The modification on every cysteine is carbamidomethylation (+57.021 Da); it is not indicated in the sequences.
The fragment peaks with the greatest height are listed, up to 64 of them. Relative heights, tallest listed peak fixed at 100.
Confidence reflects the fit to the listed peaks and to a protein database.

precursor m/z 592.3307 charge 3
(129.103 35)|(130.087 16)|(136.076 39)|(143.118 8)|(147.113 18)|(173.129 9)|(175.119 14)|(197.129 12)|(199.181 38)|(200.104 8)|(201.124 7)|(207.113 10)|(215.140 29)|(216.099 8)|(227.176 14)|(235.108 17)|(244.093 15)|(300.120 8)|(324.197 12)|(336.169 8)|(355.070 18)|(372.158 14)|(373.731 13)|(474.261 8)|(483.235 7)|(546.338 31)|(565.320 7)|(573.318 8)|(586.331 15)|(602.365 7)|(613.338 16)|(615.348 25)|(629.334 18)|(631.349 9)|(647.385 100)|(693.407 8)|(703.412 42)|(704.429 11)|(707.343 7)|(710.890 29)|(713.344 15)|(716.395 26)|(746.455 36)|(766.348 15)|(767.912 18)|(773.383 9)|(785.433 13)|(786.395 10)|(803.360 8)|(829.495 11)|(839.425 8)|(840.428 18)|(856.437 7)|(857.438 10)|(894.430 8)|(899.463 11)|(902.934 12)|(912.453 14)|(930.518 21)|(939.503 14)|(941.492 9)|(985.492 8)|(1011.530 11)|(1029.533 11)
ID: ELM(+15.99)KLPSDVVTSVRGK, 90%
Monoisotopic mass: 1773.9659 Da; Bond coverage: 6 of 15; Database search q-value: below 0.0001; From protein: Ornithine aminotransferase, mitochondrial (Oat, P29758); Residues: 359-374; Organism: Mus musculus; Precursor neutral mass: 1773.970 Da; Stretches of unproven order: E1-M3, K4-L5, P6-V9, S12-G15
Identified fragments: 647.385 y6, 746.455 y7, 129.103 y1-H2O, 546.338 y5, 215.140 a2, 147.113 y1, 613.338 b5-H2O, 130.087 y1-NH3, 586.331 p-H2O^3, 912.453 b8-H2O, 372.158 b3-H2O, 373.731 y7^2, 324.197 y6^2, 1029.533 b9, 1011.530 b9-H2O, 631.349 b5, 300.120 int PSD, 693.407 y13^2

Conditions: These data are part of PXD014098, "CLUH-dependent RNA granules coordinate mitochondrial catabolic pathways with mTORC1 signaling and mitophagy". Sampled organism(s): Mus musculus. Recorded for this sample: material: primary hepatocytes; genotype: liver-specific Cluh knockout. Cleavage enzyme: trypsin. Data were collected with HCD fragmentation on Q Exactive.